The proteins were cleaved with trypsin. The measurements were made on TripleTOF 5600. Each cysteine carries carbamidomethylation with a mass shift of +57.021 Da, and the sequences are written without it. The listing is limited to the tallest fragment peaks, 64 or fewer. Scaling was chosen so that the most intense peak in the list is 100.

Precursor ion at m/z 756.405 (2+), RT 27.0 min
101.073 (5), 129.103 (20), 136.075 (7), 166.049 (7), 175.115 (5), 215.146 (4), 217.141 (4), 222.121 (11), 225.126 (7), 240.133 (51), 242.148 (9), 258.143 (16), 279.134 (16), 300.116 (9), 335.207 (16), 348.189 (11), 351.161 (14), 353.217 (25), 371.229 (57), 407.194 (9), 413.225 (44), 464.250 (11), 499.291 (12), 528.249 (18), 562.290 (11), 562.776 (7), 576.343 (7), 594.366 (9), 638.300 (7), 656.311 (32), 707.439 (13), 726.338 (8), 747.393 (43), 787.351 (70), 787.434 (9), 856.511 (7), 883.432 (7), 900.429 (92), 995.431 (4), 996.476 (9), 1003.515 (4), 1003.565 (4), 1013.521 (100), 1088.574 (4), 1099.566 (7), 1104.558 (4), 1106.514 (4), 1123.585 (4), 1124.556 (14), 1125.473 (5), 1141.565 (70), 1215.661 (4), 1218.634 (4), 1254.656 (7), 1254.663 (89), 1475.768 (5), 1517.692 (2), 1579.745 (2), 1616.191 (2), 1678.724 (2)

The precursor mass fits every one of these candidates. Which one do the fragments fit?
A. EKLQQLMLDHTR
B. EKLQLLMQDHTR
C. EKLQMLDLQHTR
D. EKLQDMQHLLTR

B
The number of matched b and y ions is 9 for A, 13 for B, 8 for C and 7 for D.

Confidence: firm, 99%
What each peak is: {"240.133": "b2-H2O", "242.148": "int(LQ)", "258.143": "b2", "353.217": "b3-H2O", "371.229": "b3", "413.225": "y3", "499.291": "b4", "528.249": "y4", "562.290": "y9-H2O++", "562.776": "y9-NH3++", "594.366": "b5-H2O", "638.300": "y5-H2O", "656.311": "y5", "707.439": "b6-H2O", "747.393": "precursor-H2O++", "787.351": "y6", "856.511": "b7", "900.429": "y7", "996.476": "y8-NH3", "1013.521": "y8", "1099.566": "b9", "1123.585": "y9-H2O", "1124.556": "y9-NH3", "1141.565": "y9", "1218.634": "b10-H2O", "1254.663": "y10"}